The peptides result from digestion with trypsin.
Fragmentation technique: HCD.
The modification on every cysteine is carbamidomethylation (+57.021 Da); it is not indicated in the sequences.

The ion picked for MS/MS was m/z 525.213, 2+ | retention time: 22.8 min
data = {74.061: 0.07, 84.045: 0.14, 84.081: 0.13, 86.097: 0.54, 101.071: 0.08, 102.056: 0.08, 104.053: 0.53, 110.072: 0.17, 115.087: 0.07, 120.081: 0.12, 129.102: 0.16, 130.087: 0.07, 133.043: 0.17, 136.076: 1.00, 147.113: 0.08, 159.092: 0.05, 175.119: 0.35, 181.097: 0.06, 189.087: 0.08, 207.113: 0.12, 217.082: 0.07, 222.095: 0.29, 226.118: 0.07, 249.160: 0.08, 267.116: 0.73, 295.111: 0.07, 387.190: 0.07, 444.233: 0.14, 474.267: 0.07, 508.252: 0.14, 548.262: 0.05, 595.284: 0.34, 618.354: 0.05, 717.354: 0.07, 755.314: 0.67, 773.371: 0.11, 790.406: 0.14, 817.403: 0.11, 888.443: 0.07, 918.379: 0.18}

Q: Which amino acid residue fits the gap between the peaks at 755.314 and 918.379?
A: Between the peaks lies a gap of 163.065, matching tyrosine (Y), for which the residue mass is 163.063.

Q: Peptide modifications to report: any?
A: No reportable modification.

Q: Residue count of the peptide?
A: Length: 8 residues.

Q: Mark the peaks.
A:
ion	m/z
imm. E-H2O	84.05
imm. E	102.06
imm. M	104.05
imm. F	120.08
imm. C(cam)	133.04
imm. Y	136.08
y(1)	175.12
a(2)	267.12
b(2)	295.11
y(4)	508.25
y(5)	595.28
y(6)	755.31
y(7)	918.38

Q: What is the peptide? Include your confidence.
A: MYCSGFER 99%